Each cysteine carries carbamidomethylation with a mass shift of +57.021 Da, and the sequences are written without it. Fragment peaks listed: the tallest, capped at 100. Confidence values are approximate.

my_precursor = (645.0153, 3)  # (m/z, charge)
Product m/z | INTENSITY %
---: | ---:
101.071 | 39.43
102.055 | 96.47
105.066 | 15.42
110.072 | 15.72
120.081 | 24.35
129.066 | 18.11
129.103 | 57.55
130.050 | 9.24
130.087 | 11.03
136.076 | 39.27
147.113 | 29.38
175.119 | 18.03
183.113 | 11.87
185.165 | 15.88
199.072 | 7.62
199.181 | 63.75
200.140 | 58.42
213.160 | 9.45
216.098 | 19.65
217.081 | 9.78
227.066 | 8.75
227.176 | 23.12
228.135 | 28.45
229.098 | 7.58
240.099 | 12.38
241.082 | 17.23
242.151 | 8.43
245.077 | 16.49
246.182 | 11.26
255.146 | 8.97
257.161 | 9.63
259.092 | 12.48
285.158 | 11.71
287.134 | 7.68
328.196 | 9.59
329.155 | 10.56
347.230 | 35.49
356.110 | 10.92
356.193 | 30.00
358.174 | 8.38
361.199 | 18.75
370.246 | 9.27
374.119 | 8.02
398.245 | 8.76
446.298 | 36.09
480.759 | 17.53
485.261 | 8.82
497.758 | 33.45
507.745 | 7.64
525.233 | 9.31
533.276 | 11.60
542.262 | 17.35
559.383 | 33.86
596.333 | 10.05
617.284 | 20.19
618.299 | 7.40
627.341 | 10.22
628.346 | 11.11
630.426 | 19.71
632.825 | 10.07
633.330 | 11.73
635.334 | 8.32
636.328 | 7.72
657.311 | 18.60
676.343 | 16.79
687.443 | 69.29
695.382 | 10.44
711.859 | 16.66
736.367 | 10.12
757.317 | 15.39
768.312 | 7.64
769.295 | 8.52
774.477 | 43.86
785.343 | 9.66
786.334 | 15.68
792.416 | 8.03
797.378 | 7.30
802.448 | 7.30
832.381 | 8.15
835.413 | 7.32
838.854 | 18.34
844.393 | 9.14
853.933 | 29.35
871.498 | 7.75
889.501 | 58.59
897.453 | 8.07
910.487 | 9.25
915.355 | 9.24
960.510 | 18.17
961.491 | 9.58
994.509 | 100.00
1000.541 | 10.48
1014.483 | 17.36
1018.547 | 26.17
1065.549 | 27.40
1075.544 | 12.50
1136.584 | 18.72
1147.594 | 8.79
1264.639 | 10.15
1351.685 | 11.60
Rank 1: ILGGGLASGAAAPSDVHNLGR [toss-up, 50%] or ILGGGLASGAAAPSDVHNIGR [toss-up, 50%]
Explained peaks, assuming the first:
110.072  imm H
175.119  y1
199.181  a2
216.098  internal ASG
227.176  b2
242.151  internal GLA
285.158  internal NLG
287.134  internal ASGA
328.196  y3-NH3
370.246  a5
398.245  b5
497.758  y9²⁺
533.276  y10²⁺
596.333  y5
632.825  y13²⁺
633.330  y13²⁺ isotope
676.343  y14²⁺
711.859  y15²⁺
792.416  y7-H2O
853.933  y19²⁺
897.453  y8
910.487  y20²⁺
994.509  y9
1065.549  y10
1136.584  y11
1264.639  y13
1351.685  y14
Probable second peptide in the scan: NLQGENEEEDSGAIVTVK (3+, m/z 644.65): y1 147.113, b2 228.135, y2 246.182, y3 347.230, b3 356.193, y4 446.298, b5 542.262, y5 559.383, y7 687.443, y8 774.477, b7 785.343, y9 889.501, y10 1018.547, y11 1147.594

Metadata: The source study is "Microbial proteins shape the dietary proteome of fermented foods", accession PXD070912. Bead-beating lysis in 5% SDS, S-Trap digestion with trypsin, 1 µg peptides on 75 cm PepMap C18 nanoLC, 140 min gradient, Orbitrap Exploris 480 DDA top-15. Experimental condition: material: tempeh; extract: SDS lysate, S-Trap tryptic peptides. Digestion was done with trypsin. Mass spectrometer Orbitrap Exploris 480, fragmentation HCD.